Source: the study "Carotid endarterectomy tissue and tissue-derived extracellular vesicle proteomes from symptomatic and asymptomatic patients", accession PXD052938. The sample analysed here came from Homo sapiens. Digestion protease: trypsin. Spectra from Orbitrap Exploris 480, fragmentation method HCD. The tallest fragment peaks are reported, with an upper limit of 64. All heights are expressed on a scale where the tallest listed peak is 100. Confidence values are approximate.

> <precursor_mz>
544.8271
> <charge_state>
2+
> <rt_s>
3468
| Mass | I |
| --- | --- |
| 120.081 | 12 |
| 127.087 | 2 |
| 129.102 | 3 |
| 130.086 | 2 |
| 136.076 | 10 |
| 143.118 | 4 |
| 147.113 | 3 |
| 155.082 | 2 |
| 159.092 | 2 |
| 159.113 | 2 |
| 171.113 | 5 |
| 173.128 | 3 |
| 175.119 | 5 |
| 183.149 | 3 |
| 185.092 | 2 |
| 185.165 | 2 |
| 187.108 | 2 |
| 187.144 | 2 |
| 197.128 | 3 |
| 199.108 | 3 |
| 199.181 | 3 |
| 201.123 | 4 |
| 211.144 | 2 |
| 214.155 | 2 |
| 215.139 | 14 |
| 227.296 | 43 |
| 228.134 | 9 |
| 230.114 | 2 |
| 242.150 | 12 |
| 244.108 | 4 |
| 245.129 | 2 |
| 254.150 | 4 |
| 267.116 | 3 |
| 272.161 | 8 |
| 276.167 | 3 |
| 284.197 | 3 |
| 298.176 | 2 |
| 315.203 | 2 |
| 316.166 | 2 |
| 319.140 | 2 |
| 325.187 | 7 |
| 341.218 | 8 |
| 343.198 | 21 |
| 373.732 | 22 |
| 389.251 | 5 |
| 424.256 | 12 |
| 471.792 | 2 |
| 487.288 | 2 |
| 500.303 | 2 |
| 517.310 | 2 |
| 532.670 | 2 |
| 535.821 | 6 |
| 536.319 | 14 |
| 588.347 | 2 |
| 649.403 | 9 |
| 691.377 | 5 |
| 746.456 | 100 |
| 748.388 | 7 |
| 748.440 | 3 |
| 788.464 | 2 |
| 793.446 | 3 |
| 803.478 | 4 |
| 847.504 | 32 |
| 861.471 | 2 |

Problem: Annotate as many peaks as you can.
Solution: 120.081 F immonium; 143.118 int(GI-CO); 171.113 int(GI); 175.119 y1+; 183.149 int(PL-CO); 187.144 int(IT-CO); 197.128 int(IT-H2O); 199.108 int(TP); 211.144 int(PL); 214.155 a3+; 215.139 int(IT); 242.150 b3+; 254.150 int(GIT-H2O); 272.161 int(GIT); 276.167 y2+; 315.203 a4+; 325.187 b4-H2O+; 343.198 b4+; 373.732 y6++; 389.251 y3+; 424.256 y7++; 471.792 y8-H2O++; 500.303 y9-H2O++; 535.821 precursor-H2O++; 536.319 y4+; 649.403 y5+; 746.456 y6+; 847.504 y7+

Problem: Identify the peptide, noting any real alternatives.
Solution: AGITPLFLTR [0.99]

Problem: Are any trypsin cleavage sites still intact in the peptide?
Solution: The peptide contains none.

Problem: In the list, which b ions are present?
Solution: b3 and b4.

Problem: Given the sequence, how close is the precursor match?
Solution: We calculate m/z 544.8268, so the error is +0.6 ppm.

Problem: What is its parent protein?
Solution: Collagen alpha-3(VI) chain (COL6A3, P12111), residues 2536 to 2545.